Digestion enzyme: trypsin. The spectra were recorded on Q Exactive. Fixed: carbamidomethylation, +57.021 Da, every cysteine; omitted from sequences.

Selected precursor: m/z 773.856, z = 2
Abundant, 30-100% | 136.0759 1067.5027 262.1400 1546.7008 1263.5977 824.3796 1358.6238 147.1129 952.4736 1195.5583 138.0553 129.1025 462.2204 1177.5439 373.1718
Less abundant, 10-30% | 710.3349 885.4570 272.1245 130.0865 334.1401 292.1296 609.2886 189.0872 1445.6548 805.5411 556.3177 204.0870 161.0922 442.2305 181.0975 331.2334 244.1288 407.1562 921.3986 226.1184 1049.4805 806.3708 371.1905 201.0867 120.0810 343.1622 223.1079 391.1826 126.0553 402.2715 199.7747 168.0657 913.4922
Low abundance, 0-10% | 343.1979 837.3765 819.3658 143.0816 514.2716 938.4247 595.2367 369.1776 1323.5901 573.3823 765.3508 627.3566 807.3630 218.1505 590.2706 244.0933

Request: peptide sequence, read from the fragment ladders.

For the precursor at m/z 773.856 in charge state 2+, the neutral mass is 1545.697 Da.

y series read C-terminus first; origin at water plus a proton (19.018):
y1 147.1129: +128.0951 = K
y2 262.1400: +115.0271 = D
y3 391.1826: +129.0426 = E
y4 462.2204: +71.0378 = A
y5 609.2886: +147.0682 = F
y6 710.3349: +101.0463 = T
y7 824.3796: +114.0447 = N
y8 952.4736: +128.0940 = K
y9 1067.5027: +115.0291 = D
y10 1195.5583: +128.0556 = Q
y11 1358.6238: +163.0655 = Y
y12 1445.6548: +87.0310 = S
Taking the last y ion from MH+ leaves 101.05 = T

b series, reading in from the N-terminus, initial value a proton (1.007):
b2 189.0872: +188.0799 = a gap that may be G + M, or S + T (this step gives no order)
b? 595.2367: +406.1495 = a gap, not read here
b? 837.3765: +242.1398 = a gap that may be E + L/I, or K + N (this step gives no order)
b? 938.4247: +101.0482 = T

Sequence matched: TSYQDKNTFAEDK (theoretical mass 1545.695 Da).

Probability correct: 0.99
Peak labels: y1 147.1129, y2 262.1400, y3 391.1826, y4 462.2204, y5 609.2886, y6 710.3349, y7 824.3796, y8 952.4736, y9 1067.5027, y10 1195.5583, y11 1358.6238, y12 1445.6548, b2 189.0872, b5 595.2367, b7 837.3765, b8 938.4247, y1-18 129.1025, y1-17 130.0865, y2-18 244.1288, y3-18 373.1718, y7-18 806.3708, y10-18 1177.5439, b3-18 334.1401, b7-18 819.3658, b8-17 921.3986, a2 161.0922, prec 1546.7008, int. AE 201.0867, int. QD 244.0933, int. YQ 292.1296, int. YQD 407.1562, F immonium 120.0810, Y immonium 136.0759